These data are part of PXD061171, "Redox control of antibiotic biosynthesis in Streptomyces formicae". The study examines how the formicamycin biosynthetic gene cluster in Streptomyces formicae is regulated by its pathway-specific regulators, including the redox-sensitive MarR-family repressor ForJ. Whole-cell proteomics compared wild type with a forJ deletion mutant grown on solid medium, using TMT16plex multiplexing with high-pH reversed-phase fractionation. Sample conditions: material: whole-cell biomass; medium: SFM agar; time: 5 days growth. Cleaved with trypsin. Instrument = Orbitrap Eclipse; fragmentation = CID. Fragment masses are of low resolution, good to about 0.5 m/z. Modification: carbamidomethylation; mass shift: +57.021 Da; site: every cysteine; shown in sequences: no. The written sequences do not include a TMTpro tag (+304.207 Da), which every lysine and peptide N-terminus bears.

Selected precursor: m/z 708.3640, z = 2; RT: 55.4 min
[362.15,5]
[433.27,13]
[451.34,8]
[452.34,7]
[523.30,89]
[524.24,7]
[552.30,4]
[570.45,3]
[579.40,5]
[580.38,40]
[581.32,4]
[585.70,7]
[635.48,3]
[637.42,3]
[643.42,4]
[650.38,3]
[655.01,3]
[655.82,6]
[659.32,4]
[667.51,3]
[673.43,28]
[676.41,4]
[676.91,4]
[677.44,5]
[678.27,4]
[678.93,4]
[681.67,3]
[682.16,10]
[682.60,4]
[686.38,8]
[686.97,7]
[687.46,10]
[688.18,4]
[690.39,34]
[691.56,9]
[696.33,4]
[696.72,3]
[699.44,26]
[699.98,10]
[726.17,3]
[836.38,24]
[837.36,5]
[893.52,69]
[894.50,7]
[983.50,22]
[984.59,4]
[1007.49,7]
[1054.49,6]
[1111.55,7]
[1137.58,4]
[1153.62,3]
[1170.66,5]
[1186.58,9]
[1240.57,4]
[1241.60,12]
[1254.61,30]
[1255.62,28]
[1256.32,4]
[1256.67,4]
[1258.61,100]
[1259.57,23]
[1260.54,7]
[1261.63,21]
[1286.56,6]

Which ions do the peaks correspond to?
y4 (523.30), y7 +PTD (836.38), y8 +F (983.50), y9 +A (1054.49), b2 +GA (433.27), b3 +F (580.38), b4 +P (677.44), b6 +TD (893.52), b7 +N (1007.49), b8 +Y (1170.66), b9 +A (1241.60), b4-H2O (659.32), b8-NH3 (1153.62), a3 (552.30), p-H2O++ (699.44), y4 M+1 (524.24), b3 M+1 (581.32), y7 M+1 (837.36), b6 M+1 (894.50), y8 M+1 (984.59)

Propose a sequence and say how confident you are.
GAFPTDNYAR (confident)

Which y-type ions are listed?
y4, y7, y8 and y9.

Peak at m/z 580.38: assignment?
It is b3 at m/z 580.38: the first 3 residues (GAF), charge 1+.

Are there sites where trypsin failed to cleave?
Zero.